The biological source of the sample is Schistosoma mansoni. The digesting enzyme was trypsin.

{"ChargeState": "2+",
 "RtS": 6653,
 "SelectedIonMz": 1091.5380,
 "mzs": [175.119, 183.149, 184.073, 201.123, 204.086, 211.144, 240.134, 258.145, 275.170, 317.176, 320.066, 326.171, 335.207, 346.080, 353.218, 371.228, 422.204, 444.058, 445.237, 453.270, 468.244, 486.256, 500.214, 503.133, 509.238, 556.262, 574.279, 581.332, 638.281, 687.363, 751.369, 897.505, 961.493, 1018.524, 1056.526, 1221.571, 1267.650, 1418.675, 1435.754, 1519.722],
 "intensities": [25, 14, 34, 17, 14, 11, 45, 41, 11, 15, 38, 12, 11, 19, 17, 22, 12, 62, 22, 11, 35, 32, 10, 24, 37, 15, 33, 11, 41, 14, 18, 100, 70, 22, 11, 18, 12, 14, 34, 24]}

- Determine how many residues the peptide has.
  Residues: 18.

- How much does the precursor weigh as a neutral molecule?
  2181.061 Da, calculated as (m/z − 1.00728) × 2.

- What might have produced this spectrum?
  EKLDITNEYDPLIESM(ox)QK (prob. 99%)

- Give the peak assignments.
  y(2) +QK = 275.170 | y(3) +M(ox) = 422.204 | y(4) +S = 509.238 | y(5) +E = 638.281 | y(6) +I = 751.369 | y(8) +PL = 961.493 | b(2) +EK = 258.145 | b(3) +L = 371.228 | b(4) +D = 486.256 | b(10) = 1221.571 | y(4)-64 = 445.237 | y(5)-64 = 574.279 | y(6)-64 = 687.363 | y(8)-64 = 897.505 | y(12)-64 = 1418.675 | y(13)-64 = 1519.722 | b(2)-18 = 240.134 | b(3)-18 = 353.218 | b(4)-18 = 468.244 | b(5)-18 = 581.332 | int(PL-28) = 183.149 | int(PL) = 211.144 | int(DPL) = 326.171 | int(PLIE) = 453.270

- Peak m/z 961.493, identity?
  m/z 961.493 is labelled y(8), which refers to the last 8 residues (PLIESMQK), charge 1+.

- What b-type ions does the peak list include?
  b2, b3, b4 and b10.

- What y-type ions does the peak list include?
  y2, y3, y4, y5, y6 and y8.

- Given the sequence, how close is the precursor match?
  The error is +4.7 ppm relative to the theoretical m/z of 1091.5328.